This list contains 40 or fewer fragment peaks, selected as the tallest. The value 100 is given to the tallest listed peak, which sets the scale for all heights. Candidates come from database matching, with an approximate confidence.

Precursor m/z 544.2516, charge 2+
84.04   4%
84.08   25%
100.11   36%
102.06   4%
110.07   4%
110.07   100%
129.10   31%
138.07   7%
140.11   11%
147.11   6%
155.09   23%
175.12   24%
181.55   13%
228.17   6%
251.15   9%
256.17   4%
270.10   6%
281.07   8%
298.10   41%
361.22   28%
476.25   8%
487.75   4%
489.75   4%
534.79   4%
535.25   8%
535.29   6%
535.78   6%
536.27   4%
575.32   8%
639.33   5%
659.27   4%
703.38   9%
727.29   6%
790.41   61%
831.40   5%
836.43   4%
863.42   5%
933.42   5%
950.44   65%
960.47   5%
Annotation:
y1+ +R: 175.12
y3+ +SV: 361.22
y4+ +D: 476.25
y5+ +V: 575.32
y6+ +Q: 703.38
y7+ +S: 790.41
y8+ +C(cam): 950.44
b2+ +HC(cam): 298.10
b6+: 727.29
y8-NH3+: 933.42
a2+: 270.10
prec-H2O++: 535.25
imm. Q-NH3: 84.04
imm. H: 110.07
Top hit: HC(cam)SQVDSVR, high
Calculated monoisotopic mass: 1086.4876 Da; Bonds covered: 7 of 8; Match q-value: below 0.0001; Residues the ladder does not order: S7-V8

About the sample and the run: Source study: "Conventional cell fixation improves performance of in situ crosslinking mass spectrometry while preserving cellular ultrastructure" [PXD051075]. The study's record names Escherichia coli and Homo sapiens. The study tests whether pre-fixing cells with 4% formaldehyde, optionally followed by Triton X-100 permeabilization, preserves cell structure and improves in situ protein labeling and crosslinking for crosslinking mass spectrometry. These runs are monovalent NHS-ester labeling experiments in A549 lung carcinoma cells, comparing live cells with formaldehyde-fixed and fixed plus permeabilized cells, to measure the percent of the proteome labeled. Sample details: strain: A549; material: cells; treatment: no fixation; dose: 1 mM labeling reagent; time: 30 min labeling; medium: Ham's F-12K with 10% FBS. Digestion: trypsin. Instrument: Orbitrap Eclipse (fragmentation by HCD).